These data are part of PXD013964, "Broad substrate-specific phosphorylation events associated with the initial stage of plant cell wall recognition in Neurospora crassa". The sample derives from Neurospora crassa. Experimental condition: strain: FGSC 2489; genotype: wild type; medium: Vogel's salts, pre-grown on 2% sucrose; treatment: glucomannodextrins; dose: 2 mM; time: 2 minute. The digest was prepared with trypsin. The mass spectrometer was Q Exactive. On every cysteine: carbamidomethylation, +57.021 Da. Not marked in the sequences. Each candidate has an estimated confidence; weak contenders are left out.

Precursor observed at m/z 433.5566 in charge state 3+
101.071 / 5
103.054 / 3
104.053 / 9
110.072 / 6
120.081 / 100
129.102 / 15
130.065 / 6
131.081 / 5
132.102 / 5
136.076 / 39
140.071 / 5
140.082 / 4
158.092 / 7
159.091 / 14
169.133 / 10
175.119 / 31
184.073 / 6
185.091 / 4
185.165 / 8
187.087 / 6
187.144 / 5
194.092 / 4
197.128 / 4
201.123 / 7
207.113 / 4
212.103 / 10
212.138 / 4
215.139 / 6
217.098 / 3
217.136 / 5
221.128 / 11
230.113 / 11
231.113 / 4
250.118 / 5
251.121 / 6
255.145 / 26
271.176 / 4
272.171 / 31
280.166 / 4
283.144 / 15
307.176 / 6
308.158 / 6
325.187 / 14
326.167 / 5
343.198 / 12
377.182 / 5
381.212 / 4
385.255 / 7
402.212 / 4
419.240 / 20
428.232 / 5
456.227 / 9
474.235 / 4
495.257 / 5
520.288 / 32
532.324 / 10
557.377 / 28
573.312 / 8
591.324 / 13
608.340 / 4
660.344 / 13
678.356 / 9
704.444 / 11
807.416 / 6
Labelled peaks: y(1)+ +R 175.119, y(2)+ +P 272.171, y(3)+ +F 419.240, y(4)+ +T 520.288, y(5)+ +A 591.324, y(6)+ +S 678.356, b(2)+ +QT 230.113, b(3)+ +L 343.198, b(4)+ +M 474.235, y(1)-NH3+ 158.092, y(2)-NH3+ 255.145, y(3)-NH3+ 402.212, y(5)-H2O+ 573.312, y(6)-H2O+ 660.344, y(7)-H2O+ 807.416, b(2)-H2O+ 212.103, b(3)-H2O+ 325.187, b(3)-NH3+ 326.167, b(4)-H2O+ 456.227, a(1)+ 101.071, TL-CO internal 187.144, TL-H2O internal 197.128, TL internal 215.139, imm M 104.053, imm F 120.081
Candidates, best first:
1) QTLMFSATFPR - 0.99
Calculated monoisotopic mass: 1297.6489 Da | Cleavages seen: 9 of 10 | Organism: Neurospora crassa | Measured neutral mass: 1297.648 Da